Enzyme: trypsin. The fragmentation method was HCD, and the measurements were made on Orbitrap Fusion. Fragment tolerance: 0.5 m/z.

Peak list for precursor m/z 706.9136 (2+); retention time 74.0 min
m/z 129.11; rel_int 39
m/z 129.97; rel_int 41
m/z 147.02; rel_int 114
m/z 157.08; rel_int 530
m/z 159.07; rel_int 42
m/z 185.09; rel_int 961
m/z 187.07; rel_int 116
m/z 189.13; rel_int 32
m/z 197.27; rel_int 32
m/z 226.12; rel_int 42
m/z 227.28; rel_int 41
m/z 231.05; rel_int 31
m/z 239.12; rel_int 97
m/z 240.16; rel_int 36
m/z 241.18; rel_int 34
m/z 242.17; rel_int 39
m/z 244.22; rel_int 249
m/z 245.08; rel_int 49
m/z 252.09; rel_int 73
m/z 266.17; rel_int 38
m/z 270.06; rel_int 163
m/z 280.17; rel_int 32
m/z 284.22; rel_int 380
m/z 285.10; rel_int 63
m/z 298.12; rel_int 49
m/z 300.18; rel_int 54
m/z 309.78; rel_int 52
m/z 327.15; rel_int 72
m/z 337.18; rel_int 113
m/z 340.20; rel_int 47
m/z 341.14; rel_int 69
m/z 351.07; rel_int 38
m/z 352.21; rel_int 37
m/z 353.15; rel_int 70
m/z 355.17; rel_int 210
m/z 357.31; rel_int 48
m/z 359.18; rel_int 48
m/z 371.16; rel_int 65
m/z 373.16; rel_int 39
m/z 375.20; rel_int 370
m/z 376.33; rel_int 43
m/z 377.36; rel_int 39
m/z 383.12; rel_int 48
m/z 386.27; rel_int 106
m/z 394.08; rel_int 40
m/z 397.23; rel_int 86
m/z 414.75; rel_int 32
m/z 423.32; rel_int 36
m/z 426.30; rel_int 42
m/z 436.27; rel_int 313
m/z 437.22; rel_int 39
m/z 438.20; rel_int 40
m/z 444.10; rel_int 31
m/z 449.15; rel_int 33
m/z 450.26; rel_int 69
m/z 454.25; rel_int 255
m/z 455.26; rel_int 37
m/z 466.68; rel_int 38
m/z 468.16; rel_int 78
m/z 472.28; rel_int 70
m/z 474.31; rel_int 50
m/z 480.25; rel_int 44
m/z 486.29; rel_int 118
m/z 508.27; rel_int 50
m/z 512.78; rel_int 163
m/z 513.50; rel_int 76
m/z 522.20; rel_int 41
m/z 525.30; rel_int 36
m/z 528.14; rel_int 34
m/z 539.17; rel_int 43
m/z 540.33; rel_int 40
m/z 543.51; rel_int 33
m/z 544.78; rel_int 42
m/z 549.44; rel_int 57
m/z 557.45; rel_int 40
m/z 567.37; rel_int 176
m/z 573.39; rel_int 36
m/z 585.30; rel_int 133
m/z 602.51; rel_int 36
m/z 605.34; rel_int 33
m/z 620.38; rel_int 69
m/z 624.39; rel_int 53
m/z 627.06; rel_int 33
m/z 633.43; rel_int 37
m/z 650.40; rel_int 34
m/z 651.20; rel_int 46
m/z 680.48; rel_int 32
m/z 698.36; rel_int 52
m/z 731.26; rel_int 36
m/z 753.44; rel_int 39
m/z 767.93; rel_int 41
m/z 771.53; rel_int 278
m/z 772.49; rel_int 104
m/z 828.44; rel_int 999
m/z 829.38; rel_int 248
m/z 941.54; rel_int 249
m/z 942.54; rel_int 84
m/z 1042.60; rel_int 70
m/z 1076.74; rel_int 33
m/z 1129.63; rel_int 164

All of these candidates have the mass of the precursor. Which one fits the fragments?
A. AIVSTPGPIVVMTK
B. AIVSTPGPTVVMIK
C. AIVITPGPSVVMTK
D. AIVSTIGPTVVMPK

Answer D: AIVSTIGPTVVMPK. b and y ion matches: 10 for A, 10 for B, 5 for C and 18 for D.

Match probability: 0.99
Assigned peaks:
129.11: y(1)-18
147.02: y(1)
157.08: a(2)
185.09: b(2)
226.12: y(2)-18
244.22: y(2)
266.17: b(3)-18
284.22: b(3)
353.15: b(4)-18
371.16: b(4)
375.20: y(3)
376.33: y(3) isotope
386.27: y(7)^2
454.25: b(5)-18
472.28: b(5)
474.31: y(4)
512.78: y(10)-18^2
557.45: a(6)
567.37: b(6)-18
573.39: y(5)
585.30: b(6)
624.39: b(7)-18
753.44: y(7)-18
771.53: y(7)
772.49: y(7) isotope
828.44: y(8)
829.38: y(8) isotope
941.54: y(9)
942.54: y(9) isotope
1042.60: y(10)
1129.63: y(11)